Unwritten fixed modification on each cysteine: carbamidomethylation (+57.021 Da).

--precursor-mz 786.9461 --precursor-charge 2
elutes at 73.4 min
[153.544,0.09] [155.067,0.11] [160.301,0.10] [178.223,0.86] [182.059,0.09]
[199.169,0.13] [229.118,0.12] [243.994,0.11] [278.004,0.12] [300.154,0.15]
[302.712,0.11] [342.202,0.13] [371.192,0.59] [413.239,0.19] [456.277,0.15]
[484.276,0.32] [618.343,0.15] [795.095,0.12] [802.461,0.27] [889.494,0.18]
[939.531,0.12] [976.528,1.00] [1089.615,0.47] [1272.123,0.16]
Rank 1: AALDLISSAIEATGLK - fairly confident
Chemical formula: C69H121N17O24; Precursor error: +0.4 ppm; Cleavages seen: 6 of 15; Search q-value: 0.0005
Peak assignments:
int LD	229.118
int ALD	300.154
int LDL	342.202
b4	371.192
int ALDL	413.239
a5	456.277
b5	484.276
y6	618.343
y8	802.461
y9	889.494
y10	976.528
y11	1089.615

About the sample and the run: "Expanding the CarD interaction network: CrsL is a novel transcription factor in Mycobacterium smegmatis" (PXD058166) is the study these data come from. This sample is of Mycolicibacterium smegmatis origin. Recorded for this sample: material: cells; genotype: CarD-FLAG; treatment: anhydrotetracycline induction; dose: 1 ng/mL anhydrotetracycline; time: stationary phase (24 h); medium: Middlebrook 7H9 with 0.2% glycerol and 0.05% Tween 80; extract: anti-FLAG immunoprecipitation eluate. Proteolytic enzyme: trypsin. Spectra were recorded on Orbitrap Fusion Lumos using HCD fragmentation.